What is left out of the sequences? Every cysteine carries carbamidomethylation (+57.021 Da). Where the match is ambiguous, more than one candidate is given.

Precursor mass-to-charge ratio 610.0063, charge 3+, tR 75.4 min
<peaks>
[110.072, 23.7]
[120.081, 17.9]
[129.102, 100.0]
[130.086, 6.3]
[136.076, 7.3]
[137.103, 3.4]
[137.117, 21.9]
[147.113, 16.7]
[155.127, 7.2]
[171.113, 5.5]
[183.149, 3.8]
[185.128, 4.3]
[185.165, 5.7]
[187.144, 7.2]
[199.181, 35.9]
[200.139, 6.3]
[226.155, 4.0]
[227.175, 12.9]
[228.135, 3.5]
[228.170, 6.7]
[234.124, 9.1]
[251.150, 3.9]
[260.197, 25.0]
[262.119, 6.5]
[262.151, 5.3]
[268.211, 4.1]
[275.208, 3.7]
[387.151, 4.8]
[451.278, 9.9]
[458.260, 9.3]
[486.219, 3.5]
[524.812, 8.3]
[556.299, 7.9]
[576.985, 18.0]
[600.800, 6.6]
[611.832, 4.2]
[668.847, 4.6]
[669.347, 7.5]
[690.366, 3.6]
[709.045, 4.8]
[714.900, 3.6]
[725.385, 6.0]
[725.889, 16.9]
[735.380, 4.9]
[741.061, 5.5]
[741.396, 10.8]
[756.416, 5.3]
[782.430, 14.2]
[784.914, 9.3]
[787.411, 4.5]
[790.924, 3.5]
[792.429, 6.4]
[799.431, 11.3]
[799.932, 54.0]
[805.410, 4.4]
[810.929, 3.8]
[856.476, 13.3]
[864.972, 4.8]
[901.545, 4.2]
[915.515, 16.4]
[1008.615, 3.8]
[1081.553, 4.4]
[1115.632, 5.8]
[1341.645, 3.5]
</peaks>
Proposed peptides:
* VKGDVDVSLPKVESDLK (firm, 99%)
Mods: none
Monoisotopic mass: 1826.9989 Da
Share of listed intensity explained: 34%
Observed mass: 1826.997 Da
Order taken from the database: G3-D4, V5-V7, S8-L9, P10-K11, V12-D15
Ions assigned:
y1-H2O: 129.10
y1-NH3: 130.09
y1: 147.11
b2: 228.17
y2: 260.20
y8++: 458.26
y16+++: 576.99
y6: 690.37
y13++: 714.90
b15++: 784.91
y16++: 864.97
y8: 915.52
y10: 1115.63

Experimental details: The sample material stems from Homo sapiens. Protein digestion was performed with trypsin. Fragmentation was carried out by HCD.